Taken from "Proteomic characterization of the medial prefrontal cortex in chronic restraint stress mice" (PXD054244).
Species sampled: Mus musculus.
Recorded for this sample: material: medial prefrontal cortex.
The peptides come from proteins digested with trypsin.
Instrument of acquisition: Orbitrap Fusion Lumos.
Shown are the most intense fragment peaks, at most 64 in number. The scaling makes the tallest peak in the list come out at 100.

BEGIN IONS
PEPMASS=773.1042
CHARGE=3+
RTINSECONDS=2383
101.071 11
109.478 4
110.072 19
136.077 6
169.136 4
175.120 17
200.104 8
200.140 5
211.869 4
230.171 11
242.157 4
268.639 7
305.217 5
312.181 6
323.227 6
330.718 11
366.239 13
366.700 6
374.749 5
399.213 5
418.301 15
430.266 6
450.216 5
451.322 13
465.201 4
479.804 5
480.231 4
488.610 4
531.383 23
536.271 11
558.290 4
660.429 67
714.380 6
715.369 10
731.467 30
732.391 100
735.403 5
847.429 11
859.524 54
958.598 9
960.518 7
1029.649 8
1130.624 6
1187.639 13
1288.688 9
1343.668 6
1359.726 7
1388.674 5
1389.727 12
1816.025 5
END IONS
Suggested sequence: [TMTpro]-LLEAQVATGGIIDPVHSHR (almost certain)
Formula: C96[13C]7H170N28[15N]2O30
Calculated monoisotopic mass: 2316.2875 Da
Precursor error: +1.4 ppm
Bond coverage: 16 of 18
Species: Mus musculus
Measured neutral mass: 2316.291 Da
Assigned peaks: 101.071 immonium Q | 110.072 immonium H | 175.120 y1 | 200.104 internal AQ | 268.639 y4^2 | 305.217 tag ion | 312.181 y2 | 366.700 y6^2 | 399.213 y3 | 418.301 b1 | 531.383 b2 | 536.271 y4 | 660.429 b3 | 714.380 y6-H2O | 715.369 y6-NH3 | 731.467 b4 | 732.391 y6 | 847.429 y7 | 859.524 b5 | 958.598 b6 | 960.518 y8 | 1029.649 b7 | 1130.624 y10 | 1187.639 y11 | 1288.688 y12 | 1359.726 y13